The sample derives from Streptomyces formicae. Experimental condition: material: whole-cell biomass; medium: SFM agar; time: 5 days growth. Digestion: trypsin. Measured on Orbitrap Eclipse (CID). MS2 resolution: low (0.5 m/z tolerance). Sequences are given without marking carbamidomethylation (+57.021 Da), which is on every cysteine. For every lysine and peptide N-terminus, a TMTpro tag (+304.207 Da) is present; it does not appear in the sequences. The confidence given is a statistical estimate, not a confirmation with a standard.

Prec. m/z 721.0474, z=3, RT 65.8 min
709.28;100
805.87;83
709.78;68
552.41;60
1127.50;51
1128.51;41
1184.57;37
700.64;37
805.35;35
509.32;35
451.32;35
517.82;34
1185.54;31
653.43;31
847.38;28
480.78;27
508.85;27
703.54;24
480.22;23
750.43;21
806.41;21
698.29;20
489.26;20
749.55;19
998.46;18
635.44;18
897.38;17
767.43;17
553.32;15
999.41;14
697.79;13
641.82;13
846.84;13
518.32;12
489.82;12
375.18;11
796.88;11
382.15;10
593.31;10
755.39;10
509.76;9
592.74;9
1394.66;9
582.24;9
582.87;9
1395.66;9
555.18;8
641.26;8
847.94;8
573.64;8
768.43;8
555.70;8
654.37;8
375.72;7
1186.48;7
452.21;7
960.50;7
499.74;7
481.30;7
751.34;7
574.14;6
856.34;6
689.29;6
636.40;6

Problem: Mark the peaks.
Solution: {"y1": 451.32, "y1 iso1": 452.21, "y6^2": 489.26, "b7^2": 499.74, "y7-18^2": 508.85, "y7^2": 517.82, "y2": 552.41, "y2 iso1": 553.32, "y8^2": 582.24, "b9^2": 592.74, "b4 or y3-18": 635.44, "b10^2": 641.26, "y3": 653.43, "y3 iso1": 654.37, "y4-18": 749.55, "b5 or y4-17": 750.43, "y4": 767.43, "y4 iso1": 768.43, "b13^2": 805.87, "b6": 897.38, "y6-17": 960.50, "b7": 998.46, "b7 iso1": 999.41, "b8": 1127.50, "b8 iso1": 1128.51, "b9": 1184.57, "b9 iso1": 1185.54, "b11": 1394.66, "b11 iso1": 1395.66}

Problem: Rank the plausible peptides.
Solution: GGTDDFTEGPLNTTK
Estimated confidence: 99%
Close rivals: none